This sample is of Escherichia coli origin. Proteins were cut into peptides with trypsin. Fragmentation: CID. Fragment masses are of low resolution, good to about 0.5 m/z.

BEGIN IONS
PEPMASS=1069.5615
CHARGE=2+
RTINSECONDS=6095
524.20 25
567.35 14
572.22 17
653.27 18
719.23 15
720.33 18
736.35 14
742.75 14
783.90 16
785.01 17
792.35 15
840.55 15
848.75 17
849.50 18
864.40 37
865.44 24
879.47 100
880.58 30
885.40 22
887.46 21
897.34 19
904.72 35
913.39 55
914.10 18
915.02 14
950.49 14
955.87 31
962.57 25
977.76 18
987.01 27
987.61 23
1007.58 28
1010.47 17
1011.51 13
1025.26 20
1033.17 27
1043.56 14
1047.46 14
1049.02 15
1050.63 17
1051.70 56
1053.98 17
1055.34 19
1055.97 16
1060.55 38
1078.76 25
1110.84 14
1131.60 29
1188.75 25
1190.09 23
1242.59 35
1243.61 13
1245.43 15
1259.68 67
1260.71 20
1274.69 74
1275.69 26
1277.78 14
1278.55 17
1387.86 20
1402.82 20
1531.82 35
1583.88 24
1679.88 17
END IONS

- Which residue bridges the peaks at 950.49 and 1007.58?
  The residue matching the gap of 57.09 is glycine (G), residue mass 57.02.

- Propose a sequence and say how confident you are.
  QYTTLEKPVAGAPQVLEFF (prob. 0.99)

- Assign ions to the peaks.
  b6: 736.35
b7: 864.40
b7 M+1: 865.44
y7: 879.47
y7 M+1: 880.58
b17^2+: 913.39
y8: 950.49
y9: 1007.58
b9-17: 1043.56
b10: 1131.60
b11: 1188.75
b12: 1259.68
b12 M+1: 1260.71
y12: 1274.69
y12 M+1: 1275.69
y13: 1402.82
y14: 1531.82
b15: 1583.88
b16-17: 1679.88